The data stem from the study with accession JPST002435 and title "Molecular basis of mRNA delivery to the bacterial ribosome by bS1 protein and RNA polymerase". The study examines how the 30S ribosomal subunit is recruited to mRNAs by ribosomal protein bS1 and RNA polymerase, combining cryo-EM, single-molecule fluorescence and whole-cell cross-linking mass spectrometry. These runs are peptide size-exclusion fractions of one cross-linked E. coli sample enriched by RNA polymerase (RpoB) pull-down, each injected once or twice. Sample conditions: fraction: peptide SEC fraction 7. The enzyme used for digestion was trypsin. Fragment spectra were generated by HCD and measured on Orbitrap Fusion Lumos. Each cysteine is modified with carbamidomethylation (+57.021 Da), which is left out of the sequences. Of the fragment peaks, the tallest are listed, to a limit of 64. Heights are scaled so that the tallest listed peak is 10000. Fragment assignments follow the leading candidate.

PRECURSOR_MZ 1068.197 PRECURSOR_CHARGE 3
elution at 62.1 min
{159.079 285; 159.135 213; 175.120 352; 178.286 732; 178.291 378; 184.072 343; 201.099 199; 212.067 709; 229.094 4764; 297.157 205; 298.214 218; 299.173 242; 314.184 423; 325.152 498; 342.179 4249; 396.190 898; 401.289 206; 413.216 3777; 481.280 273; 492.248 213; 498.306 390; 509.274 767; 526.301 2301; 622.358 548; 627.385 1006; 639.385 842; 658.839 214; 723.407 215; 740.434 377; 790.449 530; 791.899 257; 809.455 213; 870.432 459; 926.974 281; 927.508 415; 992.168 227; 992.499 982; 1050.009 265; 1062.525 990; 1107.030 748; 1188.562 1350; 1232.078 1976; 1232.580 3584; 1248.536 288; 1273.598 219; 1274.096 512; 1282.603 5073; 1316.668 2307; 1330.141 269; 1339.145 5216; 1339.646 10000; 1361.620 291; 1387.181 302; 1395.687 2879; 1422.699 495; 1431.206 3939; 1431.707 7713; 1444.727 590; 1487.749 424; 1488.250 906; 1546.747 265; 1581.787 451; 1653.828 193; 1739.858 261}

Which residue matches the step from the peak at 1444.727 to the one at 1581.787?
The residue matching the gap of 137.060 is histidine (H), residue mass 137.059.

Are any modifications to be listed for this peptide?
No reportable modification.

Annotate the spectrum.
{"y22^2 iso1": 1339.646, "y24^2 iso1": 1431.707, "y22^2": 1339.145, "y21^2": 1282.603, "b2": 229.094, "b3": 342.179, "y24^2": 1431.206, "b4": 413.216, "y20^2 iso1": 1232.580, "y23^2": 1395.687, "y10": 1316.668, "b5": 526.301, "y20^2": 1232.078, "y19^2": 1188.562, "y5": 627.385, "prec-17^3": 1062.525, "y25^2 iso1": 1488.250, "b4-17": 396.190, "b6": 639.385, "b5-17": 509.274, "y18^2": 1107.030, "b2-17": 212.067, "y11": 1444.727, "b6-17": 622.358, "y6": 790.449, "y21-17^2": 1274.096, "b3-17": 325.152, "y24-17^2": 1422.699, "y14^2": 870.432, "y12": 1581.787, "y25^2": 1487.749, "a3": 314.184, "y7": 927.508, "a5": 498.306, "b7": 740.434, "y1": 175.120, "y23-17^2": 1387.181, "y15^2": 926.974, "y22-18^2": 1330.141, "y17^2": 1050.009, "y14": 1739.858, "int(NIA)": 299.173, "y25^3": 992.168, "y21-18^2": 1273.598, "int(IAI)": 298.214, "b7-17": 723.407, "y10^2": 658.839, "b8-18": 809.455, "y3": 401.289, "a2": 201.099}

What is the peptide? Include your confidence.
NNIAIITSYNDMLSAHQPYEHYPEIIR
Posterior probability: 99%
Not ruled out: none close